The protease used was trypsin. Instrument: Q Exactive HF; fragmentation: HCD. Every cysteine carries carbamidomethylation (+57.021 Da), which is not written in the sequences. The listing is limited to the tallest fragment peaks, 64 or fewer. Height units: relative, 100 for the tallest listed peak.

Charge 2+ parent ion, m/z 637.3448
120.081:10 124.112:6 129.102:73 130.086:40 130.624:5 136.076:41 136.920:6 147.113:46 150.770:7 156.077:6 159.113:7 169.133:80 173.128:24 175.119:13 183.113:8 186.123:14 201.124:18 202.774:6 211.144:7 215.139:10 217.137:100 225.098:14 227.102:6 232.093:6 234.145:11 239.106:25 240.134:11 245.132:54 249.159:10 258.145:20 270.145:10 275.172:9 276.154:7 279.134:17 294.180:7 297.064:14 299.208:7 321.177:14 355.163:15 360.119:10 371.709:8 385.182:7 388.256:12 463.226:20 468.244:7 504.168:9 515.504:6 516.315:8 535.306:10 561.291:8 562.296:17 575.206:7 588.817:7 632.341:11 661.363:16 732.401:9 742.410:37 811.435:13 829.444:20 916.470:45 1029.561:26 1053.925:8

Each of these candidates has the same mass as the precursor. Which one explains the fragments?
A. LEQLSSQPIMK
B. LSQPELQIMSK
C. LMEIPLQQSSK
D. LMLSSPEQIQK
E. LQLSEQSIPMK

Answer: D
Count of matched b and y ions: 1 for A, 3 for B, 5 for C, 10 for D and 1 for E.

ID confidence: high, 99%
Peaks accounted for: a2+ 217.137 | y1-H2O+ 129.102 | b2+ 245.132 | y1+ 147.113 | y8+ 916.470 | y1-NH3+ 130.086 | y6+ 742.410 | y9+ 1029.561 | y7+ 829.444 | y2-NH3+ 258.145 | int. PEQ 355.163 | y7-H2O+ 811.435 | y3+ 388.256 | y2+ 275.172 | y4+ 516.315 | y6++ 371.709 | int. PEQI 468.244